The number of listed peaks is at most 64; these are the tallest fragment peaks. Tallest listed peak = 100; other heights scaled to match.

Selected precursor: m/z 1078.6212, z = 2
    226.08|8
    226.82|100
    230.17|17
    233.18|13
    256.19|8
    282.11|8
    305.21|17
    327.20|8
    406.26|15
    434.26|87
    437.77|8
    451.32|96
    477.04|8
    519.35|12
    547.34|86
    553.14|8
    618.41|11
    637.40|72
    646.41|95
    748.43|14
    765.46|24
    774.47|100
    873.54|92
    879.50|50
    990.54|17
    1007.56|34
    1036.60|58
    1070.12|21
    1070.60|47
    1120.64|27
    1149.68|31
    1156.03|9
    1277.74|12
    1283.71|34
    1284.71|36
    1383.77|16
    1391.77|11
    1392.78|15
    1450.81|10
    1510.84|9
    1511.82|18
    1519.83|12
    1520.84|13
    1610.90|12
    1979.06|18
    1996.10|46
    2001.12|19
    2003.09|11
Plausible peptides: {"[TMTpro]-ELVQVYLQNQWK[TMTpro]": "99%"}
Calculated monoisotopic mass: 2155.2287 Da; Precursor mass error: -0.4 ppm; Explained intensity: 74%; Bonds covered: 11 of 11; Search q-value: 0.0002; Protein: ABC transporter, substrate binding protein (appA, Q6ML31); Protein positions: 411-422; Species: Bdellovibrio bacteriovorus; Measured neutral mass: 2155.228 Da; Stretches of unproven order: none
Assignments: 774.47 [b4], 451.32 [y1], 646.41 [b3], 873.54 [b5], 434.26 [b1], 547.34 [b2], 637.40 [y2], 1036.60 [b6], 879.50 [y4], 1284.71 [y7 iso1], 1007.56 [y5], 1283.71 [y7], 1149.68 [b7], 1120.64 [y6], 765.46 [y3], 1070.12 [precursor-NH3^2+], 305.21 [intact tag], 990.54 [y5-NH3], 406.26 [a1], 1392.78 [b9 iso1], 748.43 [y3-NH3], 1520.84 [b10 iso1], 1277.74 [b8], 1519.83 [b10], 519.35 [a2], 618.41 [a3], 1391.77 [b9], 1510.84 [y9]

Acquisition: Sample source (organism): Bdellovibrio bacteriovorus HD100. Proteins were cut into peptides with trypsin. Run on Orbitrap Fusion Lumos.